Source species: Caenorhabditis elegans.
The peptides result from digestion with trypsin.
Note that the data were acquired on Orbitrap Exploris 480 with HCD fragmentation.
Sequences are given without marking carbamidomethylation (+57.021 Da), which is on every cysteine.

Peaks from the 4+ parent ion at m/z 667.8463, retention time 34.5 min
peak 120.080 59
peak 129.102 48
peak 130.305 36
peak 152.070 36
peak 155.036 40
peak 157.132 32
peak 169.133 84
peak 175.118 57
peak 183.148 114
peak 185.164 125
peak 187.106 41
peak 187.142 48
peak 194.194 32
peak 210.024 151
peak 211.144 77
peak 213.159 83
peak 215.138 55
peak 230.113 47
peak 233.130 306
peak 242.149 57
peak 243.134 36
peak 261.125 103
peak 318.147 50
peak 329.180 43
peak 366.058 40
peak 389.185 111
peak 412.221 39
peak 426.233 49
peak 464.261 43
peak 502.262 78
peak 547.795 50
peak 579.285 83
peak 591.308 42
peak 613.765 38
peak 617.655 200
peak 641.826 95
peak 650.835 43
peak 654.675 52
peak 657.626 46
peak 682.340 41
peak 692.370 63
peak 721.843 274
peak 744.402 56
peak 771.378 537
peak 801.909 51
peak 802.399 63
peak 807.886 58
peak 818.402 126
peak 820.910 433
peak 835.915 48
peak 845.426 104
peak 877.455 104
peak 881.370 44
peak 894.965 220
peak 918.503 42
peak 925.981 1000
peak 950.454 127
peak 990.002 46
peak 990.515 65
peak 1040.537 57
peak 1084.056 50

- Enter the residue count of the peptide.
  25 residues long.

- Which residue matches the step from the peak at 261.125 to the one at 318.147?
  Taking the difference yields 57.022, in agreement with glycine (G), residue mass 57.021.

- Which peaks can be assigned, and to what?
  175.118 y1 +R
744.402 y7
547.795 y10^2 +GHR
591.308 y11^2 +S
641.826 y12^2 +T
721.843 y13^2 +C
771.378 y14^2 +V
820.910 y15^2 +V
877.455 y16^2 +L
925.981 y17^2 +P
617.655 y17^3
990.002 y18^2 +Q
1040.537 y19^2 +T
1084.056 y20^2 +S
261.125 b2 +M(ox)I
318.147 b3 +G
389.185 b4 +A
502.262 b5 +L
818.402 b8 +STQ
233.130 a2
183.148 int(PL-CO)
185.164 int(LV-CO)
211.144 int(PL)
213.159 int(LV)
230.113 int(TQ)
242.149 int(IGA)
329.180 int(GALS)

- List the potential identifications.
  * M(ox)IGALSTQPLVVCTSGHRPVNSATR [almost certain]

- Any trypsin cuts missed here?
  The peptide contains none.

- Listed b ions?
  b2, b3, b4, b5 and b8.

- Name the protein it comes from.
  Protein unc-33 (unc-33, Q01630), residues 621 to 645.

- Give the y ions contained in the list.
  y1, y7, y10, y11, y12, y13, y14, y15, y16, y17, y18, y19 and y20.